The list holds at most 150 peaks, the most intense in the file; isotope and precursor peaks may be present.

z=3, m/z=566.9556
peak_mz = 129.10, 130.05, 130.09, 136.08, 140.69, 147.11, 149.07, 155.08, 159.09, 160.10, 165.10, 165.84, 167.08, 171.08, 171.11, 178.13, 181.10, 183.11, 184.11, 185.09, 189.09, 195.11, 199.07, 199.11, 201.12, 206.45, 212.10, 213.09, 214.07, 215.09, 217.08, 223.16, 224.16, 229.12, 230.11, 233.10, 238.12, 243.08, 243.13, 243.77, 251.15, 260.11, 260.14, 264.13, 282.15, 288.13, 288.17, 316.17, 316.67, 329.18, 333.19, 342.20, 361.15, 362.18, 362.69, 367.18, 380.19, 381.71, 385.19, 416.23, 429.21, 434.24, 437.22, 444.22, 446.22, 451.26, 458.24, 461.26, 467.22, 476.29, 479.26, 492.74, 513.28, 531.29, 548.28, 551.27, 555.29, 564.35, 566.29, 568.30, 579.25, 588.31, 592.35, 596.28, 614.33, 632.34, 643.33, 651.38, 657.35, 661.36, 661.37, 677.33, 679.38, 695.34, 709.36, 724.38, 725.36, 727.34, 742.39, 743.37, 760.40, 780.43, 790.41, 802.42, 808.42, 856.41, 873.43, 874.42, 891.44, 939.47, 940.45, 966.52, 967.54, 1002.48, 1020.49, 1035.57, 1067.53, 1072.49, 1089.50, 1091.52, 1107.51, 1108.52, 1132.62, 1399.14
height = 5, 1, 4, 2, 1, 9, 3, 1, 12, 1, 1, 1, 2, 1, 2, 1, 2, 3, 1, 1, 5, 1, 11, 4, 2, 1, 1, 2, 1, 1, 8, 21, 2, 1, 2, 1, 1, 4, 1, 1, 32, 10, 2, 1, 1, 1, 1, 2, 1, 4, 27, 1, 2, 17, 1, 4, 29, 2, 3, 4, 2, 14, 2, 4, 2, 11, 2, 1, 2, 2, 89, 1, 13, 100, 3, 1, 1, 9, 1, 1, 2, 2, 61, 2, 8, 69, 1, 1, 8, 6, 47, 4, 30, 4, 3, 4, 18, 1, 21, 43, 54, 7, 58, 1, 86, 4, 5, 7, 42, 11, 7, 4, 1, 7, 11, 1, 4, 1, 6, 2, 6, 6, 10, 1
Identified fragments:
| m/z | ion |
|---|---|
| 129.10 | y1-H2O |
| 130.09 | y1-NH3 |
| 147.11 | y1 |
| 159.09 | imm. W |
| 160.10 | imm. W isotope |
| 171.11 | int TP-CO |
| 181.10 | int TP-H2O |
| 183.11 | int LS-H2O |
| 189.09 | int SE-CO |
| 199.07 | int SE-H2O |
| 199.11 | int TP |
| 201.12 | int LS |
| 212.10 | int QT-H2O |
| 217.08 | int SE |
| 223.16 | a2 |
| 224.16 | a2 isotope |
| 230.11 | int QT |
| 243.13 | int IE |
| 251.15 | b2 |
| 260.11 | int MQ |
| 288.13 | int TW |
| 316.17 | y2-NH3 |
| 316.67 | y5^2+ |
| 333.19 | y2 |
| 342.20 | int IEV |
| 361.15 | int MQT |
| 362.18 | b3-H2O |
| 367.18 | int PTW-H2O |
| 380.19 | b3 |
| 385.19 | int PTW |
| 416.23 | y3-H2O |
| 434.24 | y3 |
| 437.22 | y7-H2O^2+ |
| 446.22 | y7^2+ |
| 451.26 | a4 |
| 479.26 | b4 |
| 513.28 | y4-H2O |
| 531.29 | y4 |
| 564.35 | a5 |
| 592.35 | b5 |
| 614.33 | y5-H2O |
| 632.34 | y5 |
| 651.38 | a6 |
| 661.37 | b6-H2O |
| 679.38 | b6 |
| 742.39 | y6-H2O |
| 743.37 | y6-NH3 |
| 760.40 | y6 |
| 780.43 | a7 |
| 790.41 | b7-H2O |
| 808.42 | b7 |
| 873.43 | y7-H2O |
| 874.42 | y7-NH3 |
| 891.44 | y7 |
| 939.47 | b8 |
| 1002.48 | y8-H2O |
| 1020.49 | y8 |
| 1067.53 | b9 |
| 1089.50 | y9-H2O |
Rank 1: HIEVLSEMQTPTWK, probability 0.99
Mods: none
Error: +0.2 ppm
Explained intensity: 86%
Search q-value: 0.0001
Precursor neutral mass: 1697.845 Da
Residues the ladder does not order: H1-I2

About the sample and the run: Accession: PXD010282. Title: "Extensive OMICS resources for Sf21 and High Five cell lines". The study covers Spodoptera frugiperda and Trichoplusia ni. Conditions of this sample: strain: High Five; material: cells; extract: tryptic peptides, high pH reversed-phase prefractionated; method: MaxQuant Andromeda peak list, HCD FTMS. Proteins were subjected to digestion with trypsin. Processing: isotope clusters collapsed and converted to charge 1; other peaks left as measured.